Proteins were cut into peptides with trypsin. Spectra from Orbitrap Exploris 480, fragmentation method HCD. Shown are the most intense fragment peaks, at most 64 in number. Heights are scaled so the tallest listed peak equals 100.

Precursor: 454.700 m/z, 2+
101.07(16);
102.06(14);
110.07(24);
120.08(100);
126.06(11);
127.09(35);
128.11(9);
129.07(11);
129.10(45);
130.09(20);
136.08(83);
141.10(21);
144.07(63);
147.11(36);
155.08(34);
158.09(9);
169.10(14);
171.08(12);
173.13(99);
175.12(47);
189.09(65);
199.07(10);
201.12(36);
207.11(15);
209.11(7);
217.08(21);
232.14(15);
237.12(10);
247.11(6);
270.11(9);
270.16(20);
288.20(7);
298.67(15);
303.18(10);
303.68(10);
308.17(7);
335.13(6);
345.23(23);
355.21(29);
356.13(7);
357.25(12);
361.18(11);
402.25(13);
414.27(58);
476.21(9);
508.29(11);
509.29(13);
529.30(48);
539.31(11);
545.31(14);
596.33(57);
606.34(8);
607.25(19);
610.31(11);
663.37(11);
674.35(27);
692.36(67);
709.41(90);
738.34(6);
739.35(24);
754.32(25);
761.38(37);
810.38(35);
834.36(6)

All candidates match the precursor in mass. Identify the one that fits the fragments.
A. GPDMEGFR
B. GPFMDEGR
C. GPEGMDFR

Selected: B, GPFMDEGR. A count of matched b and y ions gives 4 for A, 7 for B and 3 for C.

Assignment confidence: 99%
Assigned peaks: 175.12 -> y1+, 232.14 -> y2+, 361.18 -> y3+, 476.21 -> y4+, 607.25 -> y5+, 754.32 -> y6+, 155.08 -> b2+, 158.09 -> y1-NH3+, 127.09 -> a2+, 102.06 -> imm. E, 120.08 -> imm. F